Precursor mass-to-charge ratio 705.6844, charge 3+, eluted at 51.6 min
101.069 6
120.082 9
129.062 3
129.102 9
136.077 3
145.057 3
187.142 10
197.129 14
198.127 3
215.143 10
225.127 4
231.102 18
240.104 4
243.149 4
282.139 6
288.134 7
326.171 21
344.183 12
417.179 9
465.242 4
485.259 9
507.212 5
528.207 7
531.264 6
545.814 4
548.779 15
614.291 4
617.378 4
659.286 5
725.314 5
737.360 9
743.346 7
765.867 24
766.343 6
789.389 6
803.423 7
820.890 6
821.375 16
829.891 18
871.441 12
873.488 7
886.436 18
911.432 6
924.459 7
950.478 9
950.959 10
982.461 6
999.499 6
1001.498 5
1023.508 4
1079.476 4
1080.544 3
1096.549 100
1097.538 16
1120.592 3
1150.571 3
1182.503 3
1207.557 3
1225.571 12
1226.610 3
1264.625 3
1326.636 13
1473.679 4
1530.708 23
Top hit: LTEIQGFTEPQKEEYFR (very strong)
Modified residues: none; Mass error: -0.3 ppm; Share of listed intensity explained: 65%; Cleavages seen: 14 of 16; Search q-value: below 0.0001; Measured neutral mass: 2114.031 Da
Labelled peaks:
1096.55 y8+
765.87 y12++
1530.71 y12+
326.17 b3-H2O+
829.89 y13++
886.44 y14++
821.38 y13-NH3++
548.78 y8++
197.13 b2-H2O+
1326.64 y10+
871.44 y6+
1225.57 y9+
344.18 b3+
950.96 y15++
187.14 a2+
485.26 y3+
120.08 Imm-F
737.36 y11++
743.35 y5+
982.46 y7-NH3+
999.50 y7+
820.89 y13-H2O++
725.31 y5-H2O+
1001.50 y16++
614.29 y4+
1473.68 y11+
136.08 Imm-Y
1207.56 y9-H2O+
1226.61 b11-H2O+

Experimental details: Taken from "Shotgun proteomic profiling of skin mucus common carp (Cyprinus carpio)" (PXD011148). Sample origin: Cyprinus carpio. Conditions of this sample: material: skin mucus; treatment: non-exposed control; group: non-exposed control. Proteolysis was carried out with trypsin. What were the spectra measured on? TripleTOF 5600.